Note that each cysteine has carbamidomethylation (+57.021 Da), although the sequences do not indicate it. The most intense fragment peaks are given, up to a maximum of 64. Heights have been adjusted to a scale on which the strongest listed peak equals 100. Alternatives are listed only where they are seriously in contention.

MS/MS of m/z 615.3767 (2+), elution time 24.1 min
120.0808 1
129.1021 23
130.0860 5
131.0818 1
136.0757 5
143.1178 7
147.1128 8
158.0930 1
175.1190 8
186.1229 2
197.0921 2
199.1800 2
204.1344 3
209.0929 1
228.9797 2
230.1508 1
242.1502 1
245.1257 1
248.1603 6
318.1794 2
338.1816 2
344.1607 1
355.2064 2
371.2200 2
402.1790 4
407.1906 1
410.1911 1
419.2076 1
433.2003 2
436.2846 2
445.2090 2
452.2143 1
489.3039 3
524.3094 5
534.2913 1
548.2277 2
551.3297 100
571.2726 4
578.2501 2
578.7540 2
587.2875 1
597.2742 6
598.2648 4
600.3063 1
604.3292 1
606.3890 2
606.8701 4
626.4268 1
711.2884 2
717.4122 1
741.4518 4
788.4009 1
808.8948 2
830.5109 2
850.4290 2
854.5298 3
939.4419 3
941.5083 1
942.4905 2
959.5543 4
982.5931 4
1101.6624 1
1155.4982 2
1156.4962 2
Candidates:
1. KK[Methyl]ELLDLQTK	moderate, 75%
2. K[Methyl]KELLDLQTK	very low, 10%
The fragments leave the site open.
Observed mass: 1228.739 Da
Ion assignments (top candidate): 129.1021: y1-H2O | 130.0860: y1-NH3 | 147.1128: y1 | 230.1508: y2-H2O | 242.1502: LQ internal | 248.1603: y2 | 489.3039: y4 | 551.3297: y9^2+ | 604.3292: y5 | 606.8701: prec-NH3^2+ | 626.4268: b5 | 717.4122: y6 | 741.4518: b6 | 854.5298: b7 | 959.5543: y8 | 982.5931: b8 | 1101.6624: y9

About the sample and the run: Conditions of this sample: organism: Metallosphaera javensis; material: whole cells; treatment: none (host monoculture). Protease: trypsin. How were the spectra acquired? On Orbitrap Exploris 480, using HCD.